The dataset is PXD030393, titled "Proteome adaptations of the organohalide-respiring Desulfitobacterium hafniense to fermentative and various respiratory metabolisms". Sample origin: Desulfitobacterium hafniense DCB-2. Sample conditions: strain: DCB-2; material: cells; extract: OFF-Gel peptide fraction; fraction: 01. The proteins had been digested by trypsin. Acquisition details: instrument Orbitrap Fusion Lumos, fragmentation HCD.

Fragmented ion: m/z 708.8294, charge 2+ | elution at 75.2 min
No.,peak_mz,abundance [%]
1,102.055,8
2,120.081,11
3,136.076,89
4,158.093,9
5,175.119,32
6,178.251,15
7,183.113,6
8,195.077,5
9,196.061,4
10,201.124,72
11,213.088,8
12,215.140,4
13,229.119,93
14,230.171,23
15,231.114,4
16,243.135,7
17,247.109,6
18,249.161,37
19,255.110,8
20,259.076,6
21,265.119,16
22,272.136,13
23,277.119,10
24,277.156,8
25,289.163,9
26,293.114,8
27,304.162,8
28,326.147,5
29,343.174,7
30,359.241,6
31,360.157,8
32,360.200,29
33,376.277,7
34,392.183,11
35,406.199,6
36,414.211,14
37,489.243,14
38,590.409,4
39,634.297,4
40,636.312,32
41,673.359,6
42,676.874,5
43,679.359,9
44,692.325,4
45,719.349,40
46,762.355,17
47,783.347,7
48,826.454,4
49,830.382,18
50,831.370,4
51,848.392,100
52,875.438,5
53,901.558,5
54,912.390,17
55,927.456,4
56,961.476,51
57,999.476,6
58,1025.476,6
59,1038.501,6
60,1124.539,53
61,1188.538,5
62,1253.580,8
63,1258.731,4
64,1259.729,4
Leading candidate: VEYIEM[Oxidation]FEANR
Conf.: 99%
Close rivals: none
Molecular formula: C62H93N15O21S | Calculated monoisotopic mass: 1415.6391 Da | Precursor mass error: +3.6 ppm | Backbone bonds with an ion: 9 of 10 | Protein: Glycolate oxidase iron-sulfur subunit (Dhaf_4384, B8FVI7) | Position in protein: 332-342 | Organism: Desulfitobacterium hafniense
Interpreted peaks:
102.055: Imm-E
120.081: Imm-F
136.076: Imm-Y
158.093: y1-NH3+
175.119: y1+
201.124: a2+
215.140: int(IE-CO)
229.119: b2+
243.135: int(IE)
249.161: int(YI-CO)
265.119: int(EY-CO)
272.136: y2-NH3+
277.119: int(FE)
277.156: int(YI)
289.163: y2+
293.114: int(EY)
343.174: y3-NH3+
360.200: y3+
392.183: b3+
406.199: int(EYI)
489.243: y4+
636.312: y5+
719.349: y6-CH4SO+
783.347: y6+
848.392: y7-CH4SO+
912.390: y7+
961.476: y8-CH4SO+
1025.476: y8+
1124.539: y9-CH4SO+
1188.538: y9+
1253.580: y10-CH4SO+